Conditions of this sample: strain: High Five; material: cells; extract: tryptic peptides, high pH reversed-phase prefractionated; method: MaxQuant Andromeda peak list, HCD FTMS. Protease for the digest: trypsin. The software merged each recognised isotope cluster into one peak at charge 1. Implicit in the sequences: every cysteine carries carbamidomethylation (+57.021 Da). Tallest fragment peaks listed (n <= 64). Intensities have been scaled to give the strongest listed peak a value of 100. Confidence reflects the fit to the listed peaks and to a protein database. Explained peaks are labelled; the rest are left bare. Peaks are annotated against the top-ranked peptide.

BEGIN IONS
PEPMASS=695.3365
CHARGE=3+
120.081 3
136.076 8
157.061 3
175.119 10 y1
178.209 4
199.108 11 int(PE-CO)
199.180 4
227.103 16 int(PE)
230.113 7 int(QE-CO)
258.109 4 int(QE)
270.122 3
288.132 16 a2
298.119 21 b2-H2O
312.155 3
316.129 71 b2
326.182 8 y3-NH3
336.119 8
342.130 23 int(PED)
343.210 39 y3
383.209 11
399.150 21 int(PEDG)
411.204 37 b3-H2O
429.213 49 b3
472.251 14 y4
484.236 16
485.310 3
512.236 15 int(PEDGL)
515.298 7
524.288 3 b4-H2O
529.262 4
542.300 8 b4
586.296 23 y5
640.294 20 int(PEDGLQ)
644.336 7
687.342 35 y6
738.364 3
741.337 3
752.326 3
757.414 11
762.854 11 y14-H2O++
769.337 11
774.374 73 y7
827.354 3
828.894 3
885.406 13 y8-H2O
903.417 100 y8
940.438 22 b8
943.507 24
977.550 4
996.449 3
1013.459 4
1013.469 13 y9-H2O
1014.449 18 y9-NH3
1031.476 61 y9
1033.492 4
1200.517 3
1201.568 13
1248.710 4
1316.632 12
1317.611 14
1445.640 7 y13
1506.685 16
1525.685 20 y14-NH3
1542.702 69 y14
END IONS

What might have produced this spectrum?
EWIIPEDGLQESTNEPAR, 0.99